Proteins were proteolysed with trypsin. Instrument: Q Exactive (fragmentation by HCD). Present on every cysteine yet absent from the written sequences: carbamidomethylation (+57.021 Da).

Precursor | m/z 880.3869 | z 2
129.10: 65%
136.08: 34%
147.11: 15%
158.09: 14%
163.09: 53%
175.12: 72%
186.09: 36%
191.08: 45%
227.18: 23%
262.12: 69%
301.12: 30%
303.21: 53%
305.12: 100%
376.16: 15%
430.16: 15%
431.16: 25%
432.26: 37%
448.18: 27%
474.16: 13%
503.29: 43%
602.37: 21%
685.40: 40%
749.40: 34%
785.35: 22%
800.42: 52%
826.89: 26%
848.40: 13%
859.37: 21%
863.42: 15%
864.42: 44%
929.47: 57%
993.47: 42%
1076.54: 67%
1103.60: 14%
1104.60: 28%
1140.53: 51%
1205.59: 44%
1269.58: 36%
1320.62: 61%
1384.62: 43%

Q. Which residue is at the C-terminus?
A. Arginine, i.e. R.

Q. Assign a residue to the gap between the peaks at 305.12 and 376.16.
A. Delta = 71.04; match: alanine (A) (residue mass 71.04).

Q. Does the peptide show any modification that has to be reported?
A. Affirmative: carbamylation on the N-terminus and oxidation on M9.

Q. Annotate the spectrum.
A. 305.12 b2, 175.12 y1, 1076.54 y9-64, 1320.62 y11-64, 929.47 y8-64, 303.21 y2, 163.09 a1, 1140.53 y9, 191.08 b1, 864.42 y7, 1205.59 y10-64, 503.29 y4, 1384.62 y11, 993.47 y8, 685.40 y6-64, 432.26 y3, 186.09 internal NA, 1269.58 y10, 749.40 y6, 301.12 internal NAD, 785.35 y13(2+), 602.37 y5, 430.16 internal NADE, 376.16 b3, 158.09 y1-17, 474.16 b4-17

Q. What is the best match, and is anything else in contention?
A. [Carbamyl]-FNADEFEDM[Oxidation]VAEKR
How sure: very likely, 90%

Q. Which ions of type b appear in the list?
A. b1, b2 and b3.

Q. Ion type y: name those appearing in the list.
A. y1, y2, y3, y4, y5, y6, y7, y8, y9, y10, y11 and y13.